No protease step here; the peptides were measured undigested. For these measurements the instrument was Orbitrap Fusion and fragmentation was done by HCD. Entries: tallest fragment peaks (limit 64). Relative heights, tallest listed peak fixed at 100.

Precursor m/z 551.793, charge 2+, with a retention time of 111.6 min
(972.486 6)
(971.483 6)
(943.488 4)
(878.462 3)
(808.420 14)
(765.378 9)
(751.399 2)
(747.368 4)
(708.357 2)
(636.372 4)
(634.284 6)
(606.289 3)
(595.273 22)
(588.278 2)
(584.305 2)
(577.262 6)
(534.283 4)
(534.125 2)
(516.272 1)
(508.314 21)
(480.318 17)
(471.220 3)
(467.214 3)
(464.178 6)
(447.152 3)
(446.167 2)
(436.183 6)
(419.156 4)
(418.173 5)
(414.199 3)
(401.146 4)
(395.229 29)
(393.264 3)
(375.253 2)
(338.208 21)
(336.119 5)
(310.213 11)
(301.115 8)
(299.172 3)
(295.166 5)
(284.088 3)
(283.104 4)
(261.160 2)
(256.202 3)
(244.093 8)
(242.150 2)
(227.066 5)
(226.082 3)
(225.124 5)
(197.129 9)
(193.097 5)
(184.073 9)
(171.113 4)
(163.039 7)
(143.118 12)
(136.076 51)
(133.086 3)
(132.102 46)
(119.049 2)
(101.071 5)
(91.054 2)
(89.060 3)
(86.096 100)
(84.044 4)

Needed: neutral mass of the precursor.
Neutral mass = 2 × (m/z − 1.00728) = 1101.571 Da.

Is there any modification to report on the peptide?
Yep: cyclisation to pyroglutamate on the N-terminus.

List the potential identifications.
  [-17.0265]-QLIGIQDGYL	almost certain, 99%

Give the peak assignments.
132.10: y1, 295.17: y2, 467.21: y4, 595.27: y5, 708.36: y6, 765.38: y7, 878.46: y8, 225.12: b2, 338.21: b3, 395.23: b4, 508.31: b5, 636.37: b6, 751.40: b7, 808.42: b8, 971.48: b9, 577.26: y5-H2O, 747.37: y7-H2O, 84.04: a1, 197.13: a2, 310.21: a3, 480.32: a5, 943.49: a9, 143.12: int IG-CO, 171.11: int IG, 242.15: int IQ, 244.09: int QD, 299.17: int GIQ, 301.12: int QDG, 336.12: int DGY, 414.20: int GIQD, 464.18: int QDGY, 86.10: imm(L/I), 101.07: imm(Q), 136.08: imm(Y), 972.49: b9 13C

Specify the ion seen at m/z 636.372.
m/z 636.372: b6, the first 6 residues (QLIGIQ), charge 1+.

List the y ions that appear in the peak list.
y1, y2, y4, y5, y6, y7 and y8.

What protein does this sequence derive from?
Eukaryotic translation initiation factor 5A-1 (EIF5A, P63241), residues 90 to 99; number of other genes with the same peptide: 1.

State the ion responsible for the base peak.
The peak at m/z 86.096 is assigned to imm(L/I), which represents the immonium ion of leucine or isoleucine.